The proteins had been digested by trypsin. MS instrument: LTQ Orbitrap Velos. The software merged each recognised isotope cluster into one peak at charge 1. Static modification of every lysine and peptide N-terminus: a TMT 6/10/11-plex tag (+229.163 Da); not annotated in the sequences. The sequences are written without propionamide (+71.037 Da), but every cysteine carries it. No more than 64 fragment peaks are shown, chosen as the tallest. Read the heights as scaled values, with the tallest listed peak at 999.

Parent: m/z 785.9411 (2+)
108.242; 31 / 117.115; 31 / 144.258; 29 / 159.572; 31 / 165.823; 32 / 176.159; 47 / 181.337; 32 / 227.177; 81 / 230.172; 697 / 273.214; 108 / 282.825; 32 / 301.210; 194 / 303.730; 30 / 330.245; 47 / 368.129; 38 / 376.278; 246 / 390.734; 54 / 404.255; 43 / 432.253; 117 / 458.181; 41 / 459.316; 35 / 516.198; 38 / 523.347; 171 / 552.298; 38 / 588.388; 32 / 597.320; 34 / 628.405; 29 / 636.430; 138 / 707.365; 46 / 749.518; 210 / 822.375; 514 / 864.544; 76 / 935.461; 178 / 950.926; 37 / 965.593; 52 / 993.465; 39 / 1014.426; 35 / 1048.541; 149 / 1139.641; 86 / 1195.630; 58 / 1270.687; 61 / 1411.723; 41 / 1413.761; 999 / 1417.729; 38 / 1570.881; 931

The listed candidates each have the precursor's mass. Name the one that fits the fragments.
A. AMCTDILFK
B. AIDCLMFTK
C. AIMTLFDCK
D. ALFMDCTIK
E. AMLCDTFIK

Answer: A, AMCTDILFK.

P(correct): 99%
Labelled peaks: {"376.278": "y1 +K", "523.347": "y2 +F", "636.430": "y3 +L", "749.518": "y4 +I", "864.544": "y5 +D", "965.593": "y6 +T", "1139.641": "y7 +C", "1270.687": "y8 +M", "301.210": "b1 +A", "432.253": "b2 +M", "822.375": "b5 +CTD", "935.461": "b6 +I", "1048.541": "b7 +L", "273.214": "a1", "404.255": "a2", "1570.881": "prec", "230.172": "intact tag"}